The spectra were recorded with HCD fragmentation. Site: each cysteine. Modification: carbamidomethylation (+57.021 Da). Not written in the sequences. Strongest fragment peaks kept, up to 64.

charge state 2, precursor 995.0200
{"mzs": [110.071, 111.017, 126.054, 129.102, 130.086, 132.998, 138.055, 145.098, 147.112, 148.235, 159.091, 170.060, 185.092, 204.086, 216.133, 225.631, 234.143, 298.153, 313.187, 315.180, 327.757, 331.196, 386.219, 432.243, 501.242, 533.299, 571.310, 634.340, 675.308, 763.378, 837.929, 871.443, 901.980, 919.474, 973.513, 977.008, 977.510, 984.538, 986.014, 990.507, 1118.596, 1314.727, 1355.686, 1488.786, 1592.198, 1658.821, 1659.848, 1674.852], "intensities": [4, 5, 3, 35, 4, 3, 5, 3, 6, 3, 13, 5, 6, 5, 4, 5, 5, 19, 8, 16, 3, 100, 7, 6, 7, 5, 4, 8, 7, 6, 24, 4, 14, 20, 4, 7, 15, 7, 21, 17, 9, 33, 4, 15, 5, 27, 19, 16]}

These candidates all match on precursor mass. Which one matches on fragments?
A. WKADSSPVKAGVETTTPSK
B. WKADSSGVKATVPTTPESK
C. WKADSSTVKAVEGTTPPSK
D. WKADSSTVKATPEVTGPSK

The answer is A, WKADSSPVKAGVETTTPSK.

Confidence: 99%
Identified fragments: 331.196 = y_3, 129.102 = y_1-H2O, 1314.727 = y_13, 1658.821 = b_16, 837.929 = y_17²⁺, 986.014 = precursor-H2O²⁺, 919.474 = y_9, 298.153 = b_2-NH3, 990.507 = y_10, 315.180 = b_2, 1674.852 = y_17, 1488.786 = y_15, 901.980 = y_18²⁺, 159.091 = imm. W, 1118.596 = y_11, 634.340 = y_6, 313.187 = y_3-H2O, 501.242 = b_4, 675.308 = b_6, 386.219 = b_3, 147.112 = y_1, 432.243 = y_4, 763.378 = y_7, 185.092 = int(SP), 533.299 = y_5, 234.143 = y_2, 871.443 = b_8, 1355.686 = b_13, 216.133 = y_2-H2O, 130.086 = y_1-NH3